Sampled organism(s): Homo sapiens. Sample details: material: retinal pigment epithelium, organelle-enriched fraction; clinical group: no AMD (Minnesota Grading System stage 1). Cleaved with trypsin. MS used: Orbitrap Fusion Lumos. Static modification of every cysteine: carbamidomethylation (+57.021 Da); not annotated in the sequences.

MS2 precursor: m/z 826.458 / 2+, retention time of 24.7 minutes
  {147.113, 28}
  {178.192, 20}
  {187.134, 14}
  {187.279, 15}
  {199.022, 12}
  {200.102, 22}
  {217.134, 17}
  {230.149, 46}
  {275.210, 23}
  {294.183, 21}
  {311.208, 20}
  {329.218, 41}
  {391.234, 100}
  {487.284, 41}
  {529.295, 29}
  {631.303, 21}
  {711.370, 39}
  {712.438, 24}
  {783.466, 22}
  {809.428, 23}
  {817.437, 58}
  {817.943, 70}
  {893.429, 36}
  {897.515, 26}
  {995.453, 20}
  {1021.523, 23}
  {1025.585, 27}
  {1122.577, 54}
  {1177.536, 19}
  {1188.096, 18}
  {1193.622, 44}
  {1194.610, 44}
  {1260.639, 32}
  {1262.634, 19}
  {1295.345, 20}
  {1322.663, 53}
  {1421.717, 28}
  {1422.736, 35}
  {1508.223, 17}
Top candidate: QALNSIQNAPKPDKK [0.99]
Mods: none; Calculated mass: 1650.9053 Da; Explained intensity: 23%; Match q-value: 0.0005; Protein's organism: Homo sapiens; Measured neutral mass: 1650.901 Da; Stretches of unproven order: Q1-A2, L3-I6, P10-K11, P12-D13
Matched peaks:
ion	m/z
y1	147.113
b2	200.102
y2	275.210
y4	487.284
y6	712.438
y7	783.466
parent-NH3++	817.943
y8	897.515
y9	1025.585
Likely interfering peptide: TKVEATKNETSAPFK (2+), giving b2 230.149, y2 294.183, b3 329.218, y3 391.234, b5 529.295, y8 893.429, y10 1122.577, y11 1193.622, b12 1260.639, y12 1322.663, y13 1421.717